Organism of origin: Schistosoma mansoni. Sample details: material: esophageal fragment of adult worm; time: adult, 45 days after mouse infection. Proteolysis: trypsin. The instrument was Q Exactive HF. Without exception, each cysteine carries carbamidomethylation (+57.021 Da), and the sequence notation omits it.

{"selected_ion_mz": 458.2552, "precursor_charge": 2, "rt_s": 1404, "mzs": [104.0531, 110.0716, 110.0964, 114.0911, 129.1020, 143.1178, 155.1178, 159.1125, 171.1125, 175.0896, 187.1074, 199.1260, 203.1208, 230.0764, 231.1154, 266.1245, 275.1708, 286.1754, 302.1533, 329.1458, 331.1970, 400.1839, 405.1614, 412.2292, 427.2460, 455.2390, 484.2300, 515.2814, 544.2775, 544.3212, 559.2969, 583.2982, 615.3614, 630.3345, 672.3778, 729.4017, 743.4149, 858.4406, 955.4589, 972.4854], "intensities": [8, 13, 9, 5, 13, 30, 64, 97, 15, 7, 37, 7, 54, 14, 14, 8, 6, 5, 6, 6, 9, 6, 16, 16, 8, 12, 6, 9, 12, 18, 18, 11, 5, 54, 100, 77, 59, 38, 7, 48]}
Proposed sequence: SVVAFHQK, high, 99%
Modifications: none; Formula: C42H66N12O11; Matched intensity: 37%; Cleavages seen: 5 of 7; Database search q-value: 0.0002; Species: Schistosoma mansoni; Observed mass: 914.496 Da; Order taken from the database: S1-V2, Q7-K8
Fragment ions:
110.0716: immonium H
129.1020: y1-H2O
159.1125: a2
187.1074: b2
275.1708: y2
286.1754: b3
412.2292: y3
455.2390: int VAFH
484.2300: int AFHQ
559.2969: y4
630.3345: y5
729.4017: y6
Probably co-isolated: VMAVNDAGAGRPSK (3+, m/z 458.24): b2 231.1154, b3 302.1533, y3 331.1970, y5 544.3212, y7 672.3778, y8 743.4149, y9 858.4406, y10 972.4854